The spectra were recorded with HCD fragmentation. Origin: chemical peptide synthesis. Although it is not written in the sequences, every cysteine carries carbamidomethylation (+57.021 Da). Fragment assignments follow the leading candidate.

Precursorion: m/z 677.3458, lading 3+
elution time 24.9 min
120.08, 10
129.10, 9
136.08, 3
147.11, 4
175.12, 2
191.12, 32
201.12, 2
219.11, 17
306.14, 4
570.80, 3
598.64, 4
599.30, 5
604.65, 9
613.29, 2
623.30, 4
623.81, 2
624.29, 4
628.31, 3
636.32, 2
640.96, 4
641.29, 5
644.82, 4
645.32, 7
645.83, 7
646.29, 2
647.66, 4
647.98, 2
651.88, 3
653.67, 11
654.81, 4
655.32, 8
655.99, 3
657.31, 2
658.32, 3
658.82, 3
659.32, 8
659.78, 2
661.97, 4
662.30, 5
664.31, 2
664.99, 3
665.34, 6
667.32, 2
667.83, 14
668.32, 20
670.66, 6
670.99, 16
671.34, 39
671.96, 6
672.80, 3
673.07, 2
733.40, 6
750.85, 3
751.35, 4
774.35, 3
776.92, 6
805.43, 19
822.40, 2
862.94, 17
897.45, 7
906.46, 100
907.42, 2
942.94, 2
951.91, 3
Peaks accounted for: 120.08 -> F immonium, 129.10 -> y1-H2O, 136.08 -> Y immonium, 147.11 -> y1, 191.12 -> a2, 219.11 -> b2, 306.14 -> b3, 604.65 -> y16^3+, 651.88 -> y11^2+, 653.67 -> y17^3+, 667.32 -> b12^2+, 671.34 -> precursor-H2O^3+, 733.40 -> y12^2+, 776.92 -> y13^2+, 805.43 -> y14^2+, 862.94 -> y15^2+, 897.45 -> y16-H2O^2+, 906.46 -> y16^2+
Call: AFSDGSYLVQHQRLHSGK
Certainty: 90%
Formula: C89H136N28O27 | Calculated mass: 2029.0130 Da | Mass error: +1.3 ppm | Matched intensity: 59% | Neutral mass: 2029.016 Da | Residues whose order the peaks leave open: L8-Q12, R13-G17